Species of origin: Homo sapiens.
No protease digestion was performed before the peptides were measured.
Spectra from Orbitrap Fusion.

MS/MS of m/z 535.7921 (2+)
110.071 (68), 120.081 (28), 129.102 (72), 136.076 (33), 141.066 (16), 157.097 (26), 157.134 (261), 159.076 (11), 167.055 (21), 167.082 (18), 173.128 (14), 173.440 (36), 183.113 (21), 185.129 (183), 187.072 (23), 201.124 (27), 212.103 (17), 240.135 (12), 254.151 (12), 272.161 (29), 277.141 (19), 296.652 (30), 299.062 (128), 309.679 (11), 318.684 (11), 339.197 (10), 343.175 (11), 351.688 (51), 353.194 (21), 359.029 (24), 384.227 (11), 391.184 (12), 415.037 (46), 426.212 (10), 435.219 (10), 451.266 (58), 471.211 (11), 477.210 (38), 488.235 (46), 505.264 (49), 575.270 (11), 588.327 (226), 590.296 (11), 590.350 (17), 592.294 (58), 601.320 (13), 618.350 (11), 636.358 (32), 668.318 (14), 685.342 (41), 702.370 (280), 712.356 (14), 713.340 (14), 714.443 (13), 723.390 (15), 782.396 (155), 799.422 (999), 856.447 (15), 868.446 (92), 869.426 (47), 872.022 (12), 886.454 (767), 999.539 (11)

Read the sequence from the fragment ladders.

Converting the precursor at m/z 535.7921 (2+) to neutral mass gives 1069.570 Da.

y series, read from the C-terminus, beginning at water plus a proton (19.018):
y 451.266: +432.248 = a gap, left open
y 588.327: +137.061 = H
y 702.370: +114.043 = N
y 799.422: +97.052 = P
y 886.454: +87.032 = S
y 999.539: +113.085 = L/I
Step from the final y ion to the whole peptide (MH+): 71.04 = A

b series, N-terminal residue first, counted from a proton (1.007):
b2 185.129: +184.122 = a gap consistent with A + L/I
b3 272.161: +87.032 = S

That gives ALSPNH<gap 432.248>; these steps do not settle the rest. Any L could be I.

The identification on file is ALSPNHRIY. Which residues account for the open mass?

RIY weighs 432.249, for the gap of 432.248.
Calculated mass 1069.567 Da; observed 1069.570 Da.

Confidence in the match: very high
Identified fragments:
y(6) 799.422
y(7) 886.454
y(5) 702.370
a(2) 157.134
y(4) 588.327
b(2) 185.129
y(6)-NH3 782.396
y(7)-H2O 868.446
Imm-H 110.071
y(3) 451.266
y(5)^2 351.688
int(PNHR) 505.264
y(7)-NH3 869.426
y(5)-NH3 685.342
Imm-Y 136.076
b(3) 272.161
int(LS) 201.124
int(LS-H2O) 183.113
int(PN) 212.103
int(LS-CO) 173.128
b(3)-H2O 254.151
y(8) 999.539
y(5)-NH3^2 343.175
int(PNHRI) 618.350
y(7)-NH3^2 435.219